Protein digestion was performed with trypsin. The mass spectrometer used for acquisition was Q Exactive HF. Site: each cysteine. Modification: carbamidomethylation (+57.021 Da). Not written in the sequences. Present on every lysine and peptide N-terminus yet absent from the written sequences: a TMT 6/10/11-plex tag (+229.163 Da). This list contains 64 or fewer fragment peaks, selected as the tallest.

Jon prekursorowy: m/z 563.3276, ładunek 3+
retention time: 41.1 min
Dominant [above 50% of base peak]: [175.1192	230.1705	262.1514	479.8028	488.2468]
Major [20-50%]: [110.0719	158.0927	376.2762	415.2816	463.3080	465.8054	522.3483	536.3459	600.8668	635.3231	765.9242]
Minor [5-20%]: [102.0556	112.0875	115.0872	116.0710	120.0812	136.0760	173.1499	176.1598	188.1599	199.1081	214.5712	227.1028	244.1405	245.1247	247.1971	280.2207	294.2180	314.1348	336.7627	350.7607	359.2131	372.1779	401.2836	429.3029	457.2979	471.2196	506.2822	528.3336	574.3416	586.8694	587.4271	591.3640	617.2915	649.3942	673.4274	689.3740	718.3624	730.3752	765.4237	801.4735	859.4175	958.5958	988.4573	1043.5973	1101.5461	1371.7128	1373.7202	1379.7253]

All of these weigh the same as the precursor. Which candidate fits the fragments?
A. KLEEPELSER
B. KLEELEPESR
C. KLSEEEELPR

The answer is B. The b and y ions that match come to 13 for A, 17 for B and 6 for C.

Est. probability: 99%
Explained peaks: 102.0556 (Imm-E) | 112.0875 (Imm-R-NH3) | 158.0927 (y1-NH3) | 175.1192 (y1) | 199.1081 (internal-EP-CO) | 227.1028 (internal-EP) | 230.1705 (whole tag) | 244.1405 (y2-H2O) | 245.1247 (y2-NH3) | 262.1514 (y2) | 294.2180 (b1²⁺) | 314.1348 (internal-PES) | 350.7607 (b2²⁺) | 372.1779 (internal-LEE) | 415.2816 (b3²⁺) | 471.2196 (y4-NH3) | 479.8028 (b4²⁺) | 488.2468 (y4) | 536.3459 (b5²⁺) | 587.4271 (b1) | 600.8668 (b6²⁺) | 617.2915 (y5) | 649.3942 (b7²⁺) | 730.3752 (y6) | 859.4175 (y7) | 958.5958 (b4) | 988.4573 (y8) | 1101.5461 (y9)